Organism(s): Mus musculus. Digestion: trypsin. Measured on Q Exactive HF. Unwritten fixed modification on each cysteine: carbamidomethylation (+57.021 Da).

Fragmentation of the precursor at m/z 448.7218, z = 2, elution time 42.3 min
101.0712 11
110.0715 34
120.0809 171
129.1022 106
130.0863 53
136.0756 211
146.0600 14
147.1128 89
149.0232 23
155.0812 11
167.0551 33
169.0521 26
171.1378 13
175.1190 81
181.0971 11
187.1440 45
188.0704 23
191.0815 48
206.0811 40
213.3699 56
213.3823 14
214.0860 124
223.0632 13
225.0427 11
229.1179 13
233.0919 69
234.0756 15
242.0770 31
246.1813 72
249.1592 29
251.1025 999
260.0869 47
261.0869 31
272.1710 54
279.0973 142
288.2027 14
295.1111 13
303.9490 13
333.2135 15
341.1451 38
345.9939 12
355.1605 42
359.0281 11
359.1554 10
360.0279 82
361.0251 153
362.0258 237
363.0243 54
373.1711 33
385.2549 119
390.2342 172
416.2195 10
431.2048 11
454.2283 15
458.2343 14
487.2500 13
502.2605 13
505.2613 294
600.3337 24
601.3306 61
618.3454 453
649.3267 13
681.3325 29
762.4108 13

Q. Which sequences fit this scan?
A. DYLDGSVK, 99%

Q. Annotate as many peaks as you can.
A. 129.1022 y1-H2O; 130.0863 y1-NH3; 136.0756 imm. Y; 147.1128 y1; 229.1179 int. LD; 242.0770 int. DGS-H2O; 246.1813 y2; 251.1025 a2; 260.0869 int. DGS; 261.0869 b2-H2O; 279.0973 b2; 333.2135 y3; 359.1554 int. DGSV; 373.1711 int. LDGS; 390.2342 y4; 487.2500 y5-H2O; 505.2613 y5; 600.3337 y6-H2O; 618.3454 y6

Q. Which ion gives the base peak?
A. m/z 251.1025 is identified as a2, representing the first 2 residues (DY), charge 1+, minus CO.

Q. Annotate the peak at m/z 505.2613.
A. For m/z 505.2613, the assignment is y5: the last 5 residues (DGSVK), charge 1+.

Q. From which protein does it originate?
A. Large T antigen (L factor type I (LF1), Q04187), residues 648 to 655.

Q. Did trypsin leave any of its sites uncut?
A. Missed cleavages: none.